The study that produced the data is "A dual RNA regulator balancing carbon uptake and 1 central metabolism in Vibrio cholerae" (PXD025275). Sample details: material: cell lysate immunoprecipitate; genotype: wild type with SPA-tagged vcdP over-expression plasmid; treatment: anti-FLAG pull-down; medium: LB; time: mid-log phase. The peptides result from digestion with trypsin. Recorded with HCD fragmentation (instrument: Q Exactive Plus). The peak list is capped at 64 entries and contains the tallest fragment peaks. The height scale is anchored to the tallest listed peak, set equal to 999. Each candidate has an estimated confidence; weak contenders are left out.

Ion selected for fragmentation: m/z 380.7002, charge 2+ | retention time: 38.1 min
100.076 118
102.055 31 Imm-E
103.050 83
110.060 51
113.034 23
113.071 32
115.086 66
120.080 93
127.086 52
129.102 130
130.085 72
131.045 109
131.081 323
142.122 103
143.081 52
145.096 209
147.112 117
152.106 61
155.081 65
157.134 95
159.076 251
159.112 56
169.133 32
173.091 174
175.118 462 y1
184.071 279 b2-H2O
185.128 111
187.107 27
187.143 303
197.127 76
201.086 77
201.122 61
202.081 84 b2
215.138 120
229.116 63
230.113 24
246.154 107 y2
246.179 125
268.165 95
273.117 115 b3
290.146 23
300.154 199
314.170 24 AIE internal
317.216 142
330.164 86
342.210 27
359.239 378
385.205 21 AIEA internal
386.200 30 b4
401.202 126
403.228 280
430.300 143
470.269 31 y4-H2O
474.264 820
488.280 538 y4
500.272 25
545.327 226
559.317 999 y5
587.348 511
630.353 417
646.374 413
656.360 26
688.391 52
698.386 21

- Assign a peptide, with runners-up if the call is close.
  #1 SNAIEAR 0.95

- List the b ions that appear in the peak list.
  b2, b3 and b4.

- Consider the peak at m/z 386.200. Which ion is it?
  m/z 386.200 is labelled b4, which refers to the first 4 residues (SNAI), charge 1+.

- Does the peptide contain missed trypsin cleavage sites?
  The peptide contains none.

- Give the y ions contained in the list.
  y1, y2, y4 and y5.